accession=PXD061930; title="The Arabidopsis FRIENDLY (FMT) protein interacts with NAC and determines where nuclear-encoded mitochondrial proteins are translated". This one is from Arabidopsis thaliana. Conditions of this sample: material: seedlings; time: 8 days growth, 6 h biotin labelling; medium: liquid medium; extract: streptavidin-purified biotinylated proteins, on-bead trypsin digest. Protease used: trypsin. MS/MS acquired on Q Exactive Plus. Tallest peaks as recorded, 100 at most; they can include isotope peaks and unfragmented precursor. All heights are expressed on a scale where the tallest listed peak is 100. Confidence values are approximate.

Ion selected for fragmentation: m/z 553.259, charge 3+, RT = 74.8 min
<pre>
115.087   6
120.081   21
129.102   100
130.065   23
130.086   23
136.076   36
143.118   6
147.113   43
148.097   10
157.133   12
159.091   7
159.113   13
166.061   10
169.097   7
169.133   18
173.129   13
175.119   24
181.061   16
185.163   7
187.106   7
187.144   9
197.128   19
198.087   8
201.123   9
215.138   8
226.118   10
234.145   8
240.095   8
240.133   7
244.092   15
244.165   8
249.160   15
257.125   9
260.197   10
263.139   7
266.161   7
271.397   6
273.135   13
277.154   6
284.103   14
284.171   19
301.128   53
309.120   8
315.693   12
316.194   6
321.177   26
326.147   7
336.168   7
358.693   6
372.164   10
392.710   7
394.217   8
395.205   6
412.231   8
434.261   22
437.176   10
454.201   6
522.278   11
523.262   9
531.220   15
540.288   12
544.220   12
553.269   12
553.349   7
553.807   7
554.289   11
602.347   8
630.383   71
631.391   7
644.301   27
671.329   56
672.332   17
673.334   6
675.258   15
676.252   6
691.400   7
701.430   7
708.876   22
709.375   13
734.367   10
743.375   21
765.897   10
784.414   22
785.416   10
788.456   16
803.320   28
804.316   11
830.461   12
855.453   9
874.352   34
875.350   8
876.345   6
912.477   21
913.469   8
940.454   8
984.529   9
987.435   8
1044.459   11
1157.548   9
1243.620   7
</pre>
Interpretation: YHAGDMAGAIMQQHK - very strong
Modified residues: none; Molecular formula: C70H108N22O21S2; Calculated monoisotopic mass: 1656.7501 Da; Bond coverage: 12 of 14; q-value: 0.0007; Peptide ends: one end was not made by the enzyme
Peaks accounted for: [(147.113, "y1"), (284.171, "y2"), (412.231, "y3"), (540.288, "y4"), (671.329, "y5"), (336.168, "y5++"), (784.414, "y6"), (392.710, "y6++"), (855.453, "y7"), (912.477, "y8"), (301.128, "b2"), (372.164, "b3"), (544.220, "b5"), (675.258, "b6"), (803.320, "b8"), (874.352, "b9"), (987.435, "b10"), (129.102, "y1-H2O"), (130.086, "y1-NH3"), (266.161, "y2-H2O"), (394.217, "y3-H2O"), (395.205, "y3-NH3"), (522.278, "y4-H2O"), (523.262, "y4-NH3"), (273.135, "a2"), (244.092, "internal AGD"), (136.076, "immonium Y"), (672.332, "y5 isotope"), (673.334, "y5 2nd isotope"), (785.416, "y6 isotope"), (804.316, "b8 isotope"), (875.350, "b9 isotope"), (876.345, "b9 2nd isotope")]